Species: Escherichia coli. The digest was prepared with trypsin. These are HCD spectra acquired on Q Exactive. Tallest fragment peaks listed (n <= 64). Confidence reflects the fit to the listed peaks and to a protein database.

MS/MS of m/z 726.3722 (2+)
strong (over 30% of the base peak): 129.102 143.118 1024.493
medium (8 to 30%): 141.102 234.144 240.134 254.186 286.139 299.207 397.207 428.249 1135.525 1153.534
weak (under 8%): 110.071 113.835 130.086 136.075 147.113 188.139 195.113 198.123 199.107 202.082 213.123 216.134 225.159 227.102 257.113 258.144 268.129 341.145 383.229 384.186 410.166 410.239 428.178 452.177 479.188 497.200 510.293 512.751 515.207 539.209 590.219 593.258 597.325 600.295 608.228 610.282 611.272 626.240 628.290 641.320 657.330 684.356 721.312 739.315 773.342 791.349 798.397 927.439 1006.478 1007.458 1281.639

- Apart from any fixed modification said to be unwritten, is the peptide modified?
  Yes, specifically carbamidomethylation on the N-terminus.

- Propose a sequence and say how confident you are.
  (+57.02)-LKEPENSSIYSK, 90%

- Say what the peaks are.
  {"143.12": "a1", "129.10": "y1-H2O", "1024.49": "y9", "428.25": "b3", "299.21": "b2", "1153.53": "y10", "397.21": "y3", "234.14": "y2", "1135.53": "y10-H2O", "240.13": "int KE-H2O", "147.11": "y1", "798.40": "y7", "341.15": "int PEN", "136.08": "immonium Y", "428.18": "int PENS", "510.29": "y4", "641.32": "y11^2", "597.33": "y5", "130.09": "y1-NH3", "227.10": "int EP", "684.36": "y6", "1281.64": "y11", "410.24": "b3-H2O", "515.21": "int PENSS", "512.75": "y9^2", "628.29": "int PENSSI", "258.14": "int KE", "927.44": "y8", "1006.48": "y9-H2O", "216.13": "y2-H2O", "199.11": "int EP-CO", "1007.46": "y9-NH3", "202.08": "int NS"}

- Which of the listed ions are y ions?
  y1, y2, y3, y4, y5, y6, y7, y8, y9, y10 and y11.